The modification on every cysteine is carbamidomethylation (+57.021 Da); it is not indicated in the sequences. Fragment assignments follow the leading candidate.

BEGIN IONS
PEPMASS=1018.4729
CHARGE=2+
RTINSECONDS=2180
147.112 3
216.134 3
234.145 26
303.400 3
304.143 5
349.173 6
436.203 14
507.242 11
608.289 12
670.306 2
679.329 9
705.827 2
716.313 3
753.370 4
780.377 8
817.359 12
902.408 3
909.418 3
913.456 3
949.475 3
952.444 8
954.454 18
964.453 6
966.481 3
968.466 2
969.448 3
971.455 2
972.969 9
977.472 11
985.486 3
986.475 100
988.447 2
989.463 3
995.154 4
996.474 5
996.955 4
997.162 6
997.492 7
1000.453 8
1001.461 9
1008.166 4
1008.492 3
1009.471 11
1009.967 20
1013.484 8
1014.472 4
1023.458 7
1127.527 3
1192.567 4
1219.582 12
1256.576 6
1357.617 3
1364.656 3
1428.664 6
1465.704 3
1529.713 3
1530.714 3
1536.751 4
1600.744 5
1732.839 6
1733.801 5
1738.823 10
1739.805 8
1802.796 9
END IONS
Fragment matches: y1 = 147.112 | y2-H2O = 216.134 | y2 = 234.145 | b2 = 304.143 | y3 = 349.173 | y4 = 436.203 | y5 = 507.242 | y6 = 608.289 | b12-H2O(2+) = 670.306 | y7 = 679.329 | b13-H2O(2+) = 705.827 | b6 = 716.313 | y8 = 780.377 | b7 = 817.359 | y9 = 909.418 | a9 = 985.486 | prec-CH4SO(2+) = 986.475 | prec-H2O(2+) = 1009.471 | prec-NH3(2+) = 1009.967 | b9 = 1013.484 | y10 = 1023.458 | b10 = 1127.527 | b11-CH4SO = 1192.567 | y12 = 1219.582 | b11 = 1256.576 | b12 = 1357.617 | b13-CH4SO = 1364.656 | b13 = 1428.664 | b14-CH4SO = 1465.704 | b14 = 1529.713 | b14 isotope = 1530.714 | b15-CH4SO = 1536.751 | b15 = 1600.744 | b17 = 1802.796
Peptide matches:
1. M(ox)RPNSNTPVNETATASDSK 0.99
Molecular formula: C80H134N26O34S | Theoretical neutral mass: 2034.9276 Da | Precursor error: +1.8 ppm | Protein match: Zinc finger protein 609 (ZNF609, O15014) | Taxon: Homo sapiens | Observed mass: 2034.931 Da | Residues the ladder does not order: M1-R2, P3-N6, P8-V9

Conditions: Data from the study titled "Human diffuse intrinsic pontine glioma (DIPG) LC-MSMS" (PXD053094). Species: Homo sapiens. The sample: material: anti-Flag immunoprecipitate from whole-cell lysate; extract: Flag affinity pull-down, SDS-PAGE gel bands. For digestion, trypsin was used. Measured on Q Exactive HF (HCD).